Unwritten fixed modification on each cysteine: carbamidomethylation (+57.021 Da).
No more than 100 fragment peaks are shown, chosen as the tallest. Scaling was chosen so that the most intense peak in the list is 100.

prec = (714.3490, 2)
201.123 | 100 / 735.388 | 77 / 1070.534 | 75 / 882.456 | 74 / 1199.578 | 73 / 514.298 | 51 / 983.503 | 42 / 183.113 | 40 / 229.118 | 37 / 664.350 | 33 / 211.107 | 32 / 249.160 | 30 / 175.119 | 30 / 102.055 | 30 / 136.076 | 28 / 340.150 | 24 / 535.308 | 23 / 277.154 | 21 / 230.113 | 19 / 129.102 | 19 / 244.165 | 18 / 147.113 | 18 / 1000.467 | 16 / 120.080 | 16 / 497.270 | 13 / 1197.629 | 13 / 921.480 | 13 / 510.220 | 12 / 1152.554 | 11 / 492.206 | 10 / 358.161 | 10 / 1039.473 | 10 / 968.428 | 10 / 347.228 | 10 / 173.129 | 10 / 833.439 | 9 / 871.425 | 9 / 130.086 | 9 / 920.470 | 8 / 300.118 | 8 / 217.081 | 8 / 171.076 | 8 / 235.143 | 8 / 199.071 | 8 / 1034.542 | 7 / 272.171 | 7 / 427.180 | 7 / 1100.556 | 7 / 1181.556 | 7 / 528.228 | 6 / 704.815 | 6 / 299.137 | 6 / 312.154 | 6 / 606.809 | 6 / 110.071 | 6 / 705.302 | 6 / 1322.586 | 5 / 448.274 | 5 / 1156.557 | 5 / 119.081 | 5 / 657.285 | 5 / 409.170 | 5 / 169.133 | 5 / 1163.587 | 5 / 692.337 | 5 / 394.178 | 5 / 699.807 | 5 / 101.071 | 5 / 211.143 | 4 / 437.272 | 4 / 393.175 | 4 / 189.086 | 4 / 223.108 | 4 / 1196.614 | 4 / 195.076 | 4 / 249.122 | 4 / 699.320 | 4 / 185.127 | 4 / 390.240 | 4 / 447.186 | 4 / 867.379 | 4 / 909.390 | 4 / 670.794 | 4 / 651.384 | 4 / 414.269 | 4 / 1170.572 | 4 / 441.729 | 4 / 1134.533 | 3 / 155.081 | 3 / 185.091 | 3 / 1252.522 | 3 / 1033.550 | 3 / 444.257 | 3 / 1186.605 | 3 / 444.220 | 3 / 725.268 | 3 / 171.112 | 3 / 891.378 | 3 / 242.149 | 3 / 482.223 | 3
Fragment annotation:
- 147.11: y1 +K
- 347.23: y3 +SL
- 448.27: y4 +T
- 535.31: y5 +S
- 664.35: y6 +E
- 735.39: y7 +A
- 882.46: y8 +F
- 441.73: y8^2+
- 983.50: y9 +T
- 1070.53: y10 +S
- 1199.58: y11 +E
- 229.12: b2 +EV
- 358.16: b3 +E
- 129.10: y1-H2O
- 130.09: y1-NH3
- 211.11: b2-H2O
- 340.15: b3-H2O
- 427.18: b4-H2O
- 528.23: b5-H2O
- 102.06: a1
- 201.12: a2
- 171.08: int. ST-H2O
- 189.09: int. ST
- 199.07: int. ES-H2O
- 217.08: int. ES
- 249.12: int. TF
- 120.08: imm F
Proposed peptides:
* EVESTFAESTSLK [near certain]
Calculated mass: 1426.6828 Da | Bonds covered: 10 of 12 | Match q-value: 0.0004 | Measured neutral mass: 1426.683 Da | Stretches of unproven order: E1-V2, S11-L12

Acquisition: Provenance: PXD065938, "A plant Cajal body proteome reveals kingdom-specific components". Species of origin: Nicotiana benthamiana. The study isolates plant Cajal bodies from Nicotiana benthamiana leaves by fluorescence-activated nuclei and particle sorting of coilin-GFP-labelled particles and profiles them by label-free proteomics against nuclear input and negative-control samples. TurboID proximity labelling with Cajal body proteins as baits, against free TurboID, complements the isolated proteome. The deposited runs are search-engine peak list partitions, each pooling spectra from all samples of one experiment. Experimental condition: material: leaf nuclear fractions and isolated Cajal bodies; extract: fluorescence-activated sorted nuclei and particles, crosslink reversed; method: label-free, Orbitrap Exploris 480, top20 HCD; pooled peak list. Digestion enzyme: trypsin. Multiply charged fragments may be listed at their singly charged m/z, since the data were charge-deconvoluted.